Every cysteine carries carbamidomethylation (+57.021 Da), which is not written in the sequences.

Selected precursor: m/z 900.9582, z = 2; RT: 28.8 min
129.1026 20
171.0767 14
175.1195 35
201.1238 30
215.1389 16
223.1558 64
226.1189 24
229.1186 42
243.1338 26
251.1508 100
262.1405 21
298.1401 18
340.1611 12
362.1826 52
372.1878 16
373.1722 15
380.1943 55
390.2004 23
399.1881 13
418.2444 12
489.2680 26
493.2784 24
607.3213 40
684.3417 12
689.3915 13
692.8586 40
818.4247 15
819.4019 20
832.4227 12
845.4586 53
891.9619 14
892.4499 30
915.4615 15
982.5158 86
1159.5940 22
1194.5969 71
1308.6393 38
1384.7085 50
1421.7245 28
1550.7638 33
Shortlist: {"HLEINPDHPVMETLR": 0.99}
Calculated mass: 1799.8989 Da | Precursor error: +1.7 ppm | Explained intensity: 64% | Bond coverage: 8 of 14 | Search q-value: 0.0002 | Neutral mass: 1799.902 Da
Fragment ions:
175.1195: y1+ +R
845.4586: y7+
982.5158: y8+ +H
1194.5969: y10+ +PD
1308.6393: y11+ +N
1421.7245: y12+ +I
1550.7638: y13+ +E
832.4227: y14++ +L
251.1508: b2+ +HL
380.1943: b3+ +E
493.2784: b4+ +I
607.3213: b5+ +N
819.4019: b7+ +PD
362.1826: b3-H2O+
223.1558: a2+
891.9619: prec-H2O++
892.4499: prec-NH3++
215.1389: internal TL
243.1338: internal LE

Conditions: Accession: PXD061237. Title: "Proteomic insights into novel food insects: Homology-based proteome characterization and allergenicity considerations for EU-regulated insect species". Experimental condition: material: dried whole insect powder. Enzyme used for proteolysis: trypsin. Source instrument: Q Exactive HF.